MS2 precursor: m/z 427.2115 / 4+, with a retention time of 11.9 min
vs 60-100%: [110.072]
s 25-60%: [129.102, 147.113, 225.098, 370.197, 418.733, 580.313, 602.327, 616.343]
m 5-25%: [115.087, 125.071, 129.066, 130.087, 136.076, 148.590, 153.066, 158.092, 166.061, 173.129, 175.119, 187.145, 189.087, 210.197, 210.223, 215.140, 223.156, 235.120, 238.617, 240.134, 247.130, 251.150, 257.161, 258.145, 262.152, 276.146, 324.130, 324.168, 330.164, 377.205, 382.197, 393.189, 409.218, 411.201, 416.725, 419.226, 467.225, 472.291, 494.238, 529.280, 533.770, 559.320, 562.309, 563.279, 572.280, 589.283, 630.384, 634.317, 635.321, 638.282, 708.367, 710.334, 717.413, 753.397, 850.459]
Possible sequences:
- HSVSTQSEPHGSPISR - 0.99
Elemental formula: C70H112N24O26 | Theoretical neutral mass: 1704.8180 Da | Precursor error: -0.6 ppm | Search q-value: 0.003 | Protein: Valine--tRNA ligase, mitochondrial (VARS2, Q5ST30) | Position in protein: 26-41 | Taxon: Homo sapiens
Peak annotations: 175.119 is y1 +R | 262.152 is y2 +S | 472.291 is y4 +PI | 559.320 is y5 +S | 616.343 is y6 +G | 753.397 is y7 +H | 377.205 is y7^2 | 850.459 is y8 +P | 533.770 is y10^2 +SE | 225.098 is b2 +HS | 324.168 is b3 +V | 411.201 is b4 +S | 158.092 is y1-17 | 416.725 is y8-18^2 | 589.283 is y11-17^2 | 393.189 is b4-18 | 494.238 is b5-18 | 189.087 is internal ST | 235.120 is internal PH | 110.072 is Imm-H

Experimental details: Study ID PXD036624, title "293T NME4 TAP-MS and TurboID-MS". Organism of origin: Homo sapiens. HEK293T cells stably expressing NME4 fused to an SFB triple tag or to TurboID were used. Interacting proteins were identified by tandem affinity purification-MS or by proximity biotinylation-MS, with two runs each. Conditions of this sample: strain: HEK293T; material: cells; treatment: bait: NME4. Proteolysis: trypsin. Fragment spectra were generated by HCD and measured on Q Exactive HF.